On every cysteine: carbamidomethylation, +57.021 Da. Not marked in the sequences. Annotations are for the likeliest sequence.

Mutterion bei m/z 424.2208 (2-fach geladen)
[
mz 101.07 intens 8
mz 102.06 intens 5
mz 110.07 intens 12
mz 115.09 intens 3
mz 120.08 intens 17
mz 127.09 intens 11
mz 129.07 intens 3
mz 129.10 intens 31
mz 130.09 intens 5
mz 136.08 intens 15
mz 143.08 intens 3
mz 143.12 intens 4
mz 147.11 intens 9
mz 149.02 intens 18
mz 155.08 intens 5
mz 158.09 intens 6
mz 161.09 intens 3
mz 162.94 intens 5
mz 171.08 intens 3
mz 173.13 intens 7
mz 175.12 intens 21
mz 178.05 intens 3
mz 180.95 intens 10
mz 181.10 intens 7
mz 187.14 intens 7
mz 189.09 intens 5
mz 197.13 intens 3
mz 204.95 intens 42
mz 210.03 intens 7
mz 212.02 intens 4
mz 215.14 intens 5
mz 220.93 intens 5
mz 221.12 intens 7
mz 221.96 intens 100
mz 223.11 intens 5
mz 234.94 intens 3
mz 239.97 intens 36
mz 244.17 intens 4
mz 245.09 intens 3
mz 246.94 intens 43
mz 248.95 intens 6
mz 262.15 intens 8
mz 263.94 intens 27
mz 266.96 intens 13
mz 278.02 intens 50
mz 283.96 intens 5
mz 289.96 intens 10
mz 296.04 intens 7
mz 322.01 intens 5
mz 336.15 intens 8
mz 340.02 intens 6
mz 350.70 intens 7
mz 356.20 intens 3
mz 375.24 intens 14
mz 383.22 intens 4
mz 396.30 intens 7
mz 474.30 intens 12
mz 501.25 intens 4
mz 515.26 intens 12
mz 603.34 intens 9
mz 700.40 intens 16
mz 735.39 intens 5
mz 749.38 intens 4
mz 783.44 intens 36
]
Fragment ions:
102.06,imm. E
158.09,y1-NH3
175.12,y1
181.10,b2-CH4SO
245.09,b2
262.15,y2
350.70,y6 2+
375.24,y3
474.30,y4
603.34,y5
700.40,y6
Best match: M[+15.9949]PEVLSR (prob. 90%)
Elemental formula: C35H62N10O12S
Monoisotopic mass: 846.4269 Da
Error: +0.1 ppm
Matched intensity: 14%
Observed mass: 846.427 Da

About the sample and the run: Digestion was done with trypsin. The instrument in this experiment was Orbitrap Fusion. Note that fragments of known charge are reported as if singly charged.